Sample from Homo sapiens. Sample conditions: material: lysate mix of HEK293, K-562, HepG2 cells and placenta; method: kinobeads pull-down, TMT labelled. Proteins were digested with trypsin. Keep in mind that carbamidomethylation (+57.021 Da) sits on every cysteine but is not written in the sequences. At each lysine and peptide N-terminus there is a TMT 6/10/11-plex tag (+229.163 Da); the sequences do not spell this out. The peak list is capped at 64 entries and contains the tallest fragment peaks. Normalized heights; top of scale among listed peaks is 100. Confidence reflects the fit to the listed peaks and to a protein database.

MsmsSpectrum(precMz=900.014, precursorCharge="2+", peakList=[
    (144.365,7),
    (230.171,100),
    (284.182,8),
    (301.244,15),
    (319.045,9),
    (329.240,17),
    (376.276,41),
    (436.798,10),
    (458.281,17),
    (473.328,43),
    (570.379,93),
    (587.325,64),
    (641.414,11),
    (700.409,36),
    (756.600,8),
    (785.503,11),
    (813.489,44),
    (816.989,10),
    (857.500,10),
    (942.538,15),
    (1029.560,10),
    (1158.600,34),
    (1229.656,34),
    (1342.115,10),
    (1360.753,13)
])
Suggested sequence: VEELIESEAPPK, probability 99%
Mods: only the fixed ones | Molecular formula: C75[13C]8H137N15[15N]2O26 | Theoretical neutral mass: 1798.0130 Da | Share of listed intensity explained: 87% | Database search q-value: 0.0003 | Species: Homo sapiens | Neutral mass: 1798.013 Da | Stretches of unproven order: none
Annotated peaks: 230.171: cleaved tag, 570.379: y3, 587.325: b3, 813.489: b5, 473.328: y2, 376.276: y1, 700.409: b4, 1158.600: b8, 1229.656: b9, 458.281: b2, 329.240: b1, 301.244: a1, 942.538: b6, 641.414: y4, 857.500: y6, 1029.560: b7